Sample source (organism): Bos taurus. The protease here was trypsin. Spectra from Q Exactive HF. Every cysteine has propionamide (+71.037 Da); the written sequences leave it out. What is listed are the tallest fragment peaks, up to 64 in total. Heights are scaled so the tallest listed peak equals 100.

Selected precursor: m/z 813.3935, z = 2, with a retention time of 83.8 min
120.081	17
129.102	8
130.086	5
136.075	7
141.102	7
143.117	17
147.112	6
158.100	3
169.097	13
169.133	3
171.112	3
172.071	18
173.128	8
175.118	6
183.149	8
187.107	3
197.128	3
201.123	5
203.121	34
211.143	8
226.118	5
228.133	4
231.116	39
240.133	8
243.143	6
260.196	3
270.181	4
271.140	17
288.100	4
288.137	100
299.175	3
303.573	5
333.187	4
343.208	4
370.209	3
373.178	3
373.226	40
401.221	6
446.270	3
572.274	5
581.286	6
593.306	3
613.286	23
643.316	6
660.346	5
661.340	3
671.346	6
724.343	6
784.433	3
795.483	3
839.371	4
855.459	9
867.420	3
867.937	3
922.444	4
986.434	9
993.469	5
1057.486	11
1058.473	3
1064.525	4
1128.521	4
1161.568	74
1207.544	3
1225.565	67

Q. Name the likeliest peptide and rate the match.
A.
1. MVGIPAAFDMM[+15.9949]LTGR, probable
2. MVGIPAAFDM[+15.9949]MLTGR, outside chance
Too few site-determining ions to place the modification firmly.

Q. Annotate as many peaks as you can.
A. imm F (120.081) | internal PA-CO (141.102) | internal GI-CO (143.117) | internal PA (169.097) | internal GI (171.112) | y1+ (175.118) | internal IP-CO (183.149) | a2+ (203.121) | internal IP (211.143) | b2+ (231.116) | internal PAA (240.133) | internal VGI (270.181) | b3+ (288.137) | y3+ (333.187) | a4+ (373.226) | b4+ (401.221) | y4+ (446.270) | y11-CH4SO++ (581.286) | y5+ (593.306) | y11++ (613.286) | y6-CH4SO+ (660.346) | y6+ (724.343) | y7+ (839.371) | y8-CH4SO+ (922.444) | y8+ (986.434) | y9+ (1057.486) | y10+ (1128.521) | y11-CH4SO+ (1161.568) | y11+ (1225.565)

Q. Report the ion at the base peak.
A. What appears at m/z 288.137 is b3+, namely the first 3 residues (MVG), charge 1+.

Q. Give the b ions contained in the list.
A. b2, b3 and b4.